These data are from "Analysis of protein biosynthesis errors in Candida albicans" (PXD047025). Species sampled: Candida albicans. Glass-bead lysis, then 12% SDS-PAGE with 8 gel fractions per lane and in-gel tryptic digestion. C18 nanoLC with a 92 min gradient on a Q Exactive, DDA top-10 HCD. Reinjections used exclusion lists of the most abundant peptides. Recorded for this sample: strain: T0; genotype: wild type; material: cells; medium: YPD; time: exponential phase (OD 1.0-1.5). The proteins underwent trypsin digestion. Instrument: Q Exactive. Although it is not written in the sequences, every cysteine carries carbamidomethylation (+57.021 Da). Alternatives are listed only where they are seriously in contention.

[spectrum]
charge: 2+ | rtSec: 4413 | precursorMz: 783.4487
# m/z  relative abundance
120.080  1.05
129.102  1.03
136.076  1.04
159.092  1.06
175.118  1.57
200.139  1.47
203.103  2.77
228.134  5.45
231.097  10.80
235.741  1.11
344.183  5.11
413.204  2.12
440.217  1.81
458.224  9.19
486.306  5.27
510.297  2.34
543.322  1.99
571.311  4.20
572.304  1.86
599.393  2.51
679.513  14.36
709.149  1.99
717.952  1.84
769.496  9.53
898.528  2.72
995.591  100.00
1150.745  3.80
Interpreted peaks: 175.118 is y1 +R, 486.306 is y4 +PLT, 599.393 is y5 +L, 769.496 is y7 +GI, 898.528 is y8 +E, 995.591 is y9 +P, 231.097 is b2 +TE, 344.183 is b3 +L, 458.224 is b4 +N, 571.311 is b5 +I, 440.217 is b4-H2O, 203.103 is a2, 200.139 is internal-LN-CO, 228.134 is internal-LN, 510.297 is internal-PEGIL
Call: TELNIPEGILPLTR - 99%
Modified residues: none
Chemical formula: C70H120N18O22
Monoisotopic mass: 1564.8825 Da
Precursor error: +0.2 ppm
Explained intensity: 83%
Bond coverage: 9 of 13
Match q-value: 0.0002
Measured neutral mass: 1564.883 Da